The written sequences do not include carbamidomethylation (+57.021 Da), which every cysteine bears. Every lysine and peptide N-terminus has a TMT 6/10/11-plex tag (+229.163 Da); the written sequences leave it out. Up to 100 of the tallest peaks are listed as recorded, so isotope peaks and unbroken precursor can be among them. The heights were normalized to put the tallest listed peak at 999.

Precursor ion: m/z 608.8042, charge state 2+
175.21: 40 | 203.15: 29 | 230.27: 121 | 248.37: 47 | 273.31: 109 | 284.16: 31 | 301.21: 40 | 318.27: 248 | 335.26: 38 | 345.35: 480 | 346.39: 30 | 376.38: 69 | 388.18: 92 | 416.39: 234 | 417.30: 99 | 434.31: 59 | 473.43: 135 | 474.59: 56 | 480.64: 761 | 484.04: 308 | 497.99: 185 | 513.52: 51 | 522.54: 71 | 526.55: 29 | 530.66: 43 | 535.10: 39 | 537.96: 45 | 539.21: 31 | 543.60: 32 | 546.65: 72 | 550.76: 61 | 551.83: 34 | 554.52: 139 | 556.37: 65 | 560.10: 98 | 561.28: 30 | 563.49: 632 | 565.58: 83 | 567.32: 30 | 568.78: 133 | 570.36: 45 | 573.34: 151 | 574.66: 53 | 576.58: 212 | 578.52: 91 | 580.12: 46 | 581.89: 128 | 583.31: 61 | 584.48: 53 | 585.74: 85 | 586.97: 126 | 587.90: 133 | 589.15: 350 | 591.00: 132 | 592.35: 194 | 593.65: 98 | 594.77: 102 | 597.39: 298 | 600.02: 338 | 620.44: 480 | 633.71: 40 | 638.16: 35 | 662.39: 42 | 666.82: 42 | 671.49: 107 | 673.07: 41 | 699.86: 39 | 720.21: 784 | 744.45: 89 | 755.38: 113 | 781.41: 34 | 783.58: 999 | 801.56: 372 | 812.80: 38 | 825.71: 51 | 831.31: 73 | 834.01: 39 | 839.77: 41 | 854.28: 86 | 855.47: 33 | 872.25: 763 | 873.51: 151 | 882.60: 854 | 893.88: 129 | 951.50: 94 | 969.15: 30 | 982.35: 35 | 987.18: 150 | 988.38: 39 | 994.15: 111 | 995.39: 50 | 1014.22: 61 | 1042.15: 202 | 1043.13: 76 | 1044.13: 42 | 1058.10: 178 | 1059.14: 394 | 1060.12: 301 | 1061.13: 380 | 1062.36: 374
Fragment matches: y1 +R = 175.21 | y2 +C = 335.26 | y3 +V = 434.31 | y4 +Y = 597.39 | y5 +F = 744.45 | y6 +G = 801.56 | b1 +D = 345.35 | b2 +A = 416.39 | b3 +G = 473.43 | b4 +F = 620.44 | b5 +Y = 783.58 | b6 +V = 882.60 | y2-NH3 = 318.27 | parent-H2O++ = 600.02 | b3 iso1 = 474.59
Top candidate: DAGFYVCR (0.99)
PTMs: only the fixed ones
Molecular formula: C51[13C]4H82N13[15N]O15S
Matched intensity: 30%
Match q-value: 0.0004
Source protein: Mucosa-associated lymphoid tissue lymphoma translocation protein 1 (MALT1, Q9UDY8)
Residues: 184-191
Residues the ladder does not order: none

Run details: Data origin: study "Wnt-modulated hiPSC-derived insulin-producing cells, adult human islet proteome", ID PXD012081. Sample source (organism): Homo sapiens. Digestion: trypsin. Run on Orbitrap Fusion, fragmented with CID. Fragment masses are of low resolution, good to about 0.5 m/z.